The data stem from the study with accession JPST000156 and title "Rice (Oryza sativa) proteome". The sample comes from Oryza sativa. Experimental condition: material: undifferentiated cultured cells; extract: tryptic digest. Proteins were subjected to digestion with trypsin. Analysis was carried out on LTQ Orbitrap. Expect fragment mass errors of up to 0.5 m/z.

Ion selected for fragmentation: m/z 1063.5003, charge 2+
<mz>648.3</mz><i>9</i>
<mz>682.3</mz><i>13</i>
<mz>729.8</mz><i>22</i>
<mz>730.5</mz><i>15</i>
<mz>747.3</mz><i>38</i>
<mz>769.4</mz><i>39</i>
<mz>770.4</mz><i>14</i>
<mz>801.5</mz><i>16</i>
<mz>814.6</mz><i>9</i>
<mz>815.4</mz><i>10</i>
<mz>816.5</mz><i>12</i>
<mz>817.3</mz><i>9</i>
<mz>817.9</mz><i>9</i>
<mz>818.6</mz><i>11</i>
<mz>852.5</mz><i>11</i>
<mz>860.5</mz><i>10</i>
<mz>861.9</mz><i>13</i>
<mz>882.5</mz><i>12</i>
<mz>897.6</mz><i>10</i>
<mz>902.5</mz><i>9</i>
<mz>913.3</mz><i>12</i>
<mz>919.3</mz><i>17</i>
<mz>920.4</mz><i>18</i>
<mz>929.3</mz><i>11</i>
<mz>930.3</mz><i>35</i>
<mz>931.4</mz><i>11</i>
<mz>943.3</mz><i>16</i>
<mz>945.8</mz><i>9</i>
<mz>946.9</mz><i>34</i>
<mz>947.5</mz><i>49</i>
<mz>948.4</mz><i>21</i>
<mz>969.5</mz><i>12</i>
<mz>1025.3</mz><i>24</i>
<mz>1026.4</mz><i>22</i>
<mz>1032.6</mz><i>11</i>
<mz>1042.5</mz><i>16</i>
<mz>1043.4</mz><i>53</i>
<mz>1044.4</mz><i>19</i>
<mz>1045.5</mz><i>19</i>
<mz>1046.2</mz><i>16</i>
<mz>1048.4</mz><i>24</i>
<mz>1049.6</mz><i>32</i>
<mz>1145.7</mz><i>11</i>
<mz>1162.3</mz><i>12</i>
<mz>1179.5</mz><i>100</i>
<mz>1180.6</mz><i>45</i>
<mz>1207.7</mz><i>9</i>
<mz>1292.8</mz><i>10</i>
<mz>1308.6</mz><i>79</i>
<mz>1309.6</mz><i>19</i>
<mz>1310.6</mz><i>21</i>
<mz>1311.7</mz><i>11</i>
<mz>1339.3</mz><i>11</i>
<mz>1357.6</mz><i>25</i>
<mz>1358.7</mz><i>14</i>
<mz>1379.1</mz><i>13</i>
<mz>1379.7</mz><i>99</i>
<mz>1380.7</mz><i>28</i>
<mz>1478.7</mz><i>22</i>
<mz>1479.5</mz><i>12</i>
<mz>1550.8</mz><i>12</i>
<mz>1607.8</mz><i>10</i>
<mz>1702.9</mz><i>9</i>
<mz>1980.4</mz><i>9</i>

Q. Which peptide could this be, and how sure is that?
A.
#1 NAFDEAVAELPSLSEENYK 99%

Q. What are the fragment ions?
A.
y10: 1179.5
y12: 1379.7
y11: 1308.6
b10-NH3: 1043.4
b9: 947.5
y10 isotope: 1180.6
y6: 769.4
b7: 747.3
b9-NH3: 930.3
y12 isotope: 1380.7
b13: 1357.6
y9-H2O: 1048.4
y13: 1478.7
b9 isotope: 948.4
y11 isotope: 1309.6
b10-NH3 isotope: 1044.4
b10-H2O: 1042.5
b7-NH3: 730.5
y6 isotope: 770.4
b13 isotope: 1358.7
y5: 682.3
y8: 969.5
y13 isotope: 1479.5
y7: 882.5
b9-H2O: 929.3
b9-NH3 isotope: 931.4
b8: 818.6
y16++: 897.6
b6: 648.3
b16: 1702.9

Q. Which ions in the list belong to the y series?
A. y5, y6, y7, y8, y10, y11, y12, y13 and y16.

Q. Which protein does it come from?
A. 14-3-3-like protein GF14-G (GF14G, Q5QNB8), residues 197 to 215 (other genes whose proteins hold it: 1).

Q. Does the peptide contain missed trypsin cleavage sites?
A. No missed sites.